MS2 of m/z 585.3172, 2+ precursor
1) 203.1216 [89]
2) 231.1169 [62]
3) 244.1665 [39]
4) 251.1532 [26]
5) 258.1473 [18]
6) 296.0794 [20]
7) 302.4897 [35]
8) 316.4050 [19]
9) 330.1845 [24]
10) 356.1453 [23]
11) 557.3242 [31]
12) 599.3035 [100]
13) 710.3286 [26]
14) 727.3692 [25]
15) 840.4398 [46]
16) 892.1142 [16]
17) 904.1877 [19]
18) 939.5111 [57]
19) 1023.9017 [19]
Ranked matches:
#1 MVVGQPHFVR	0.60
Observed mass: 1168.620 Da
Identified fragments:
| m/z | ion |
|---|---|
| 203.1216 | a2 |
| 231.1169 | b2 |
| 939.5111 | y8 |
| 840.4398 | y7 |
| 330.1845 | b3 |

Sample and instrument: The specimen is from Homo sapiens. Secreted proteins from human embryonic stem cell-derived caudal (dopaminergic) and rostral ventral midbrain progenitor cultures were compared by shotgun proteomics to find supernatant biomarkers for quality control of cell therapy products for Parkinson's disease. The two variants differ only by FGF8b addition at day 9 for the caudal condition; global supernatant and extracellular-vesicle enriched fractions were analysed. Recorded for this sample: method: label-free LC-MS/MS, Q Exactive HF-X. The digest was prepared with trypsin. These are HCD spectra.